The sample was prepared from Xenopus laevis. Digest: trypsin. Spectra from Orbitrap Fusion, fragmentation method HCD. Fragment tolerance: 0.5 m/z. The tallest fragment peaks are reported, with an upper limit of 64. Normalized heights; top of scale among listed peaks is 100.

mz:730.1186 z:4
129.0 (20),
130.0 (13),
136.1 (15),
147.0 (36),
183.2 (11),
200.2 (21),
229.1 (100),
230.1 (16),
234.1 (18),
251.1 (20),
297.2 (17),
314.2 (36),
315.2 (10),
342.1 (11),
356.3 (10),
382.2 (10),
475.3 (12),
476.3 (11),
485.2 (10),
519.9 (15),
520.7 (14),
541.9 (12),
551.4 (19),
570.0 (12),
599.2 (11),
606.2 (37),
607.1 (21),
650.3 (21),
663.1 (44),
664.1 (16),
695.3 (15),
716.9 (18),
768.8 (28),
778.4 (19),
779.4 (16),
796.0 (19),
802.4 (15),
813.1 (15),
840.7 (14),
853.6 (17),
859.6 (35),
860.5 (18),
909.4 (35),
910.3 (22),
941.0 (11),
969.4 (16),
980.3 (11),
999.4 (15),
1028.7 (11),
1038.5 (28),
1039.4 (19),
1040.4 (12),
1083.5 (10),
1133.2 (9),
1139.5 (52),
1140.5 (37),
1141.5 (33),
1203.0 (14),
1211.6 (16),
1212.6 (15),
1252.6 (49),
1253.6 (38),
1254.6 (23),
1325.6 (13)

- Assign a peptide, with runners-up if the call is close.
  GGNIGDGGGAADRVINQILTEMDGMSIKK (prob. 99%)

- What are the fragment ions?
  129.0 y1-H2O; 147.0 y1; 229.1 b3; 342.1 b4; 382.2 b5-NH3; 475.3 y4; 519.9 y9(2+); 599.2 b14(2+); 606.2 y5; 778.4 y7; 802.4 y23(3+); 840.7 y24(3+); 859.6 y25(3+); 909.4 y8; 910.3 y8 M+1; 1038.5 y9; 1039.4 y9 M+1; 1139.5 y10; 1140.5 y10 M+1; 1203.0 y23(2+); 1252.6 y11; 1253.6 y11 M+1

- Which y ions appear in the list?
  y1, y4, y5, y7, y8, y9, y10, y11, y23, y24 and y25.